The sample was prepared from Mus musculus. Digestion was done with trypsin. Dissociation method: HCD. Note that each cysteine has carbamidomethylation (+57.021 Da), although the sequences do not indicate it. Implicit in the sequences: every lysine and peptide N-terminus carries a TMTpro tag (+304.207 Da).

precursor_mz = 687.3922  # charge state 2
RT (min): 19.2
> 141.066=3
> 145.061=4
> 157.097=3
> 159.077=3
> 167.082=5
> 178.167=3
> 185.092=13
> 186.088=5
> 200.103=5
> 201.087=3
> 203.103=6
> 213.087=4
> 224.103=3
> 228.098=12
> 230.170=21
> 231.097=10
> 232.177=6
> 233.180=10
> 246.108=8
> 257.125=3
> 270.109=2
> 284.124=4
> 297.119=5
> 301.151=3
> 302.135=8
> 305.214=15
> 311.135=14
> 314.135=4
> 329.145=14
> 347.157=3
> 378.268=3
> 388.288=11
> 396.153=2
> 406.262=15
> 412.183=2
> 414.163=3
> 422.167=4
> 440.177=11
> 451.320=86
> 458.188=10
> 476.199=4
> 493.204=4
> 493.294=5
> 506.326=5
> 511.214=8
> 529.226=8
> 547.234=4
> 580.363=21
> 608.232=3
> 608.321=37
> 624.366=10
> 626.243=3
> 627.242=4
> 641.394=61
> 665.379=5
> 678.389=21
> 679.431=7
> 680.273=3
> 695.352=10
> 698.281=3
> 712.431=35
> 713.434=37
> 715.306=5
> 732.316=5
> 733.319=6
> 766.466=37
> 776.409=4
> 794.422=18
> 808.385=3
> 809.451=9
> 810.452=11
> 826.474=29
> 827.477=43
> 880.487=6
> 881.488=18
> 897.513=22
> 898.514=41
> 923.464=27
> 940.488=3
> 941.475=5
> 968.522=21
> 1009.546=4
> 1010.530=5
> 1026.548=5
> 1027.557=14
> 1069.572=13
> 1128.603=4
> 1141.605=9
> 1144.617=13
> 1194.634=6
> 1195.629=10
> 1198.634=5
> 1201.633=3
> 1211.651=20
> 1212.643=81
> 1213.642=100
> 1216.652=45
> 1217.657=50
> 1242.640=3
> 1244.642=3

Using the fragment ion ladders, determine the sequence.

Neutral precursor mass: 1372.770 Da, from m/z 687.3922 at charge 2+.

Beginning at water plus a proton (19.018), read the y ions from the C-terminus:
y1 451.320: +432.302 = K(+304.21)
y2 580.363: +129.043 = E
y3 679.431: +99.068 = V
y4 766.466: +87.035 = S
y5 881.488: +115.022 = a mass that would fit D
y6 968.522: +87.034 = S
Last y ion to MH+: 405.26 = T with the terminal +304.21

Take a proton (1.007) as the start and read the b series from the N-terminus:
b1 406.262: +405.255 = T with the terminal +304.21
b2 493.294: +87.032 = S
b3 608.321: +115.027 = a mass that would fit D
b4 695.352: +87.031 = S
b5 794.422: +99.070 = V
b6 923.464: +129.042 = E
What remains between the final b ion and the whole peptide (MH+, less water)? 432.30 = K(+304.21)

Partial sequence: TS[115.027]SVEK.

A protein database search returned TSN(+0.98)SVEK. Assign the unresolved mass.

The gap of 115.027 is N(+0.98), calculated 115.027.
Peptide mass: 1372.770 Da (calculated).

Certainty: 0.99
Labelled peaks: 451.320 y1; 580.363 y2; 679.431 y3; 766.466 y4; 881.488 y5; 968.522 y6; 406.262 b1; 493.294 b2; 608.321 b3; 695.352 b4; 794.422 b5; 923.464 b6; 776.409 b5-H2O; 378.268 a1; 678.389 precursor-H2O++; 284.124 int. N(+0.98)SV-H2O; 302.135 int. N(+0.98)SV; 305.214 intact tag